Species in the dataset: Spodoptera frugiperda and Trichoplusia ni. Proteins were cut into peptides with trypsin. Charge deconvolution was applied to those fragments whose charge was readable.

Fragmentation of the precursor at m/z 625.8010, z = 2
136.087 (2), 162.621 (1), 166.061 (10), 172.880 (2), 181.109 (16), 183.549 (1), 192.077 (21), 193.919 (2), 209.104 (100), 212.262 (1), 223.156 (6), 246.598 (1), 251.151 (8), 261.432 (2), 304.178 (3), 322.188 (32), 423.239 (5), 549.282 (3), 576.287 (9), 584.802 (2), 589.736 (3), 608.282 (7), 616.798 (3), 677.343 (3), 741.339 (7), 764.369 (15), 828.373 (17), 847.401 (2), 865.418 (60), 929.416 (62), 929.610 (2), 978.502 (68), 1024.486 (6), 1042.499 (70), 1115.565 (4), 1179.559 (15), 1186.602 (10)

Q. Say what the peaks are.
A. {"209.10": "b2", "1042.50": "y8", "978.50": "y8-64", "929.42": "y7", "865.42": "y7-64", "322.19": "b3", "828.37": "y6", "181.11": "a2", "1179.56": "y9", "764.37": "y6-64", "251.15": "int. HL", "741.34": "y5", "223.16": "int. HL-28", "1024.49": "y8-18", "423.24": "b4", "1115.57": "y9-64", "616.80": "precursor-18(2+)", "549.28": "y4-64", "304.18": "b3-18"}

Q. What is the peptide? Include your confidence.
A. AHLTSQYM[Oxidation]QR [very high]

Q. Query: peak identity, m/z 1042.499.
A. m/z 1042.499 = y8; the last 8 residues (LTSQYMQR), charge 1+.

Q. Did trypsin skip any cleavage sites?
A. Count: 0.

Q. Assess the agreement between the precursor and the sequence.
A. The calculated m/z equals 625.8010; accordingly, the error equals +0.1 ppm.